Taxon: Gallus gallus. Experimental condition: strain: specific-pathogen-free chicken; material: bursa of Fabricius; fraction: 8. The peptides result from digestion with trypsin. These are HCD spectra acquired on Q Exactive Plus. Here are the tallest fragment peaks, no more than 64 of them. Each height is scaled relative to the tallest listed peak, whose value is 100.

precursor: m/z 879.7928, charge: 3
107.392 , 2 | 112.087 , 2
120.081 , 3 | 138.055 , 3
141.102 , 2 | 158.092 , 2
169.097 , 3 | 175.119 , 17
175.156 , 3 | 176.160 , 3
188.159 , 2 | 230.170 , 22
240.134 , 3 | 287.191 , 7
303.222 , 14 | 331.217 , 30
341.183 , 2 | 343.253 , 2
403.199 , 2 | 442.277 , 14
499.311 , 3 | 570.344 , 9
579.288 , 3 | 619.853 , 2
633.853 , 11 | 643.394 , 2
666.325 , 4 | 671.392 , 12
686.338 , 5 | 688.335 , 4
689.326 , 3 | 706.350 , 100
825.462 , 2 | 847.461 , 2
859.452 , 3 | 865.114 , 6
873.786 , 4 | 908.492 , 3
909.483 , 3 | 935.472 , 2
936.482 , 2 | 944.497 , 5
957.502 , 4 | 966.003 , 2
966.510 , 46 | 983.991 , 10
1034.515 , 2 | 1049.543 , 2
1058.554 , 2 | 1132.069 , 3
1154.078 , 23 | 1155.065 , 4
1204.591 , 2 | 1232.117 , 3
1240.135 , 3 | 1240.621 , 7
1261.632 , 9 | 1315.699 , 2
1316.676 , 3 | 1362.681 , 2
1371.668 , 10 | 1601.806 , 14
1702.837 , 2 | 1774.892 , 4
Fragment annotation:
ion	m/z
y1	175.119
y6	706.350
y12	1371.668
y12^2+	686.338
y17^2+	935.472
y18^2+	983.991
y19^2+	1034.515
y22^2+	1154.078
b1	331.217
b3	499.311
b4	570.344
b5	671.392
b7	825.462
b11^2+	633.853
b17^2+	966.510
b19^2+	1058.554
b22^2+	1232.117
y1-NH3	158.092
y6-H2O	688.335
y6-NH3	689.326
b17-H2O^2+	957.502
b19-H2O^2+	1049.543
a1	303.222
a5	643.394
precursor-H2O^3+	873.786
PA-CO internal	141.102
PA internal	169.097
PAA internal	240.134
PAAT internal	341.183
PSFA internal	403.199
PPWAVD internal	666.325
imm. R-NH3	112.087
imm. F	120.081
whole tag	230.170
Candidate sequences:
1. [+229.1629]-TPAATPGPTSRPPWAVDPSFAER, 99%
Intensity explained: 75%
Bond coverage: 10 of 22
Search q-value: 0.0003
Source protein: PDZ and LIM domain protein 7 (PDLIM7, Q679P3)
Residues: 174-196
Protein's organism: Gallus gallus